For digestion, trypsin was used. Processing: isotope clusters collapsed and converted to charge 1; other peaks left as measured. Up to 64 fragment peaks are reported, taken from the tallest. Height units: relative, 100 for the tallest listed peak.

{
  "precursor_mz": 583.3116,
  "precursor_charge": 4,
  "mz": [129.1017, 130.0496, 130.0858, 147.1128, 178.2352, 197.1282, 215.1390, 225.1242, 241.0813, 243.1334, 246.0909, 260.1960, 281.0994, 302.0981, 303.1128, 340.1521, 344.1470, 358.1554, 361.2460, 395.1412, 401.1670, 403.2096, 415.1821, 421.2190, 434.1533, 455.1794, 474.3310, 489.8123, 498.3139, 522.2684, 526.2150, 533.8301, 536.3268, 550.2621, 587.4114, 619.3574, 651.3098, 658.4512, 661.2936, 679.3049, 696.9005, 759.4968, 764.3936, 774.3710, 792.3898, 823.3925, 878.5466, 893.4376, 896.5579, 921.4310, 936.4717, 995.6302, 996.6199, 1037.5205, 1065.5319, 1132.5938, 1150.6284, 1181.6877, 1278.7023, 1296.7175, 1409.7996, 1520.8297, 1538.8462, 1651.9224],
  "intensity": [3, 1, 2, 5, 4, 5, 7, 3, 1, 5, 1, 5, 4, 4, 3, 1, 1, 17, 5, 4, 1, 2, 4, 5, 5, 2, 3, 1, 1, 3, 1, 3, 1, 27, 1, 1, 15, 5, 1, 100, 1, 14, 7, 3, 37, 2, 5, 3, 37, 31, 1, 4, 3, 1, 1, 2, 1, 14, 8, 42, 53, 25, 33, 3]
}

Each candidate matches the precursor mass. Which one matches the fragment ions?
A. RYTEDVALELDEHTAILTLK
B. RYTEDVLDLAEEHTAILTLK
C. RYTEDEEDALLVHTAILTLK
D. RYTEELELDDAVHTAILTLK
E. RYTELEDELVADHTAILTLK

Answer: D (RYTEELELDDAVHTAILTLK). Number of matched b and y ions: 10 for A, 10 for B, 12 for C, 22 for D and 13 for E.

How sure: 99%
Peak assignments: y1 147.1128; y2 260.1960; y3 361.2460; y4 474.3310; y5 587.4114; y6 658.4512; y7 759.4968; y8 896.5579; y9 995.6302; y9(2+) 498.3139; y10(2+) 533.8301; y11 1181.6877; y12 1296.7175; y13 1409.7996; y14 1538.8462; y15 1651.9224; b3 421.2190; b4 550.2621; b5 679.3049; b5(2+) 340.1521; b6 792.3898; b7 921.4310; y1-H2O 129.1017; y1-NH3 130.0858; y8-H2O 878.5466; y12-H2O 1278.7023; y14-H2O 1520.8297; b3-H2O 403.2096; b5-H2O 661.2936; b6-H2O 774.3710; a4 522.2684; a5 651.3098; a6 764.3936; a7 893.4376; int LT-H2O 197.1282; int LT 215.1390; int EL-H2O 225.1242; int EL 243.1334; int DDA 302.0981; int LDD 344.1470; int DDAV 401.1670; int LDDA 415.1821